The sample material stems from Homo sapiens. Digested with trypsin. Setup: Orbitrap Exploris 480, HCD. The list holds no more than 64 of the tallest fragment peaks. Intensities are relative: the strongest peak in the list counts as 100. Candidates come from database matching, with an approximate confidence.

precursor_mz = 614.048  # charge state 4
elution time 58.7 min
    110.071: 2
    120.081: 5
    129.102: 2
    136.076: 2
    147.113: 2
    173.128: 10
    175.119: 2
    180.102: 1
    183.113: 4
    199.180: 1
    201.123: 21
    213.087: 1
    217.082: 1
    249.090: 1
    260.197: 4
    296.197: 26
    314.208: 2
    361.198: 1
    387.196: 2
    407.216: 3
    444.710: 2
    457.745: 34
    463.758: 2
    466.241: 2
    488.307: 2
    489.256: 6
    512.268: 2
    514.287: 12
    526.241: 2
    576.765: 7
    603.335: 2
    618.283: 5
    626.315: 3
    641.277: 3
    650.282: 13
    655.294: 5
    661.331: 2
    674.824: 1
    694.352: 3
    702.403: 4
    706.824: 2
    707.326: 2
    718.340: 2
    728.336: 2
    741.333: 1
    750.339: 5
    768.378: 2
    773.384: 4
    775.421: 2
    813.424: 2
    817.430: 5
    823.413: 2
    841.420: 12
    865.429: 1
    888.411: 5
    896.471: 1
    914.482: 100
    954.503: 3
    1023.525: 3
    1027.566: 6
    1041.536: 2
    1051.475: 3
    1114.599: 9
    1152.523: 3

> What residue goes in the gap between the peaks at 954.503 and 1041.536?
A gap of 87.033 fits serine (S), residue mass 87.032.

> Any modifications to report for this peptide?
Yes: oxidation on M11.

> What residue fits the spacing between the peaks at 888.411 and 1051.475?
They sit 163.064 apart, and that matches tyrosine (Y) (residue mass 163.063).

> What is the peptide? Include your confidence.
ISQHLDFISIM(ox)TYDFHGAWR - 99%

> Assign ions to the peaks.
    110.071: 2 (H immonium)
    120.081: 5 (F immonium)
    129.102: 2 (unassigned)
    136.076: 2 (Y immonium)
    147.113: 2 (unassigned)
    173.128: 10 (a2+)
    175.119: 2 (y1+)
    180.102: 1 (unassigned)
    183.113: 4 (b2-H2O+)
    199.180: 1 (unassigned)
    201.123: 21 (b2+)
    213.087: 1 (unassigned)
    217.082: 1 (unassigned)
    249.090: 1 (unassigned)
    260.197: 4 (unassigned)
    296.197: 26 (internal ISI-H2O)
    314.208: 2 (internal ISI)
    361.198: 1 (y2+)
    387.196: 2 (y6++)
    407.216: 3 (unassigned)
    444.710: 2 (y7++)
    457.745: 34 (unassigned)
    463.758: 2 (unassigned)
    466.241: 2 (b4+)
    488.307: 2 (unassigned)
    489.256: 6 (y4+)
    512.268: 2 (b9-H2O++)
    514.287: 12 (unassigned)
    526.241: 2 (y8++)
    576.765: 7 (y9++)
    603.335: 2 (unassigned)
    618.283: 5 (y10-CH4SO++)
    626.315: 3 (y5+)
    641.277: 3 (y10-H2O++)
    650.282: 13 (y10++)
    655.294: 5 (unassigned)
    661.331: 2 (unassigned)
    674.824: 1 (y11-CH4SO++)
    694.352: 3 (b6+)
    702.403: 4 (unassigned)
    706.824: 2 (y11++)
    707.326: 2 (y11++ iso1)
    718.340: 2 (y12-CH4SO++)
    728.336: 2 (unassigned)
    741.333: 1 (y12-H2O++)
    750.339: 5 (y12++)
    768.378: 2 (unassigned)
    773.384: 4 (y6+)
    775.421: 2 (unassigned)
    813.424: 2 (a7+)
    817.430: 5 (unassigned)
    823.413: 2 (b7-H2O+)
    841.420: 12 (b7+)
    865.429: 1 (unassigned)
    888.411: 5 (y7+)
    896.471: 1 (unassigned)
    914.482: 100 (unassigned)
    954.503: 3 (b8+)
    1023.525: 3 (b9-H2O+)
    1027.566: 6 (unassigned)
    1041.536: 2 (b9+)
    1051.475: 3 (y8+)
    1114.599: 9 (unassigned)
    1152.523: 3 (y9+)

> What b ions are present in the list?
b2, b4, b6, b7, b8 and b9.

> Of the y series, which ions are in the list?
y1, y2, y4, y5, y6, y7, y8, y9, y10, y11 and y12.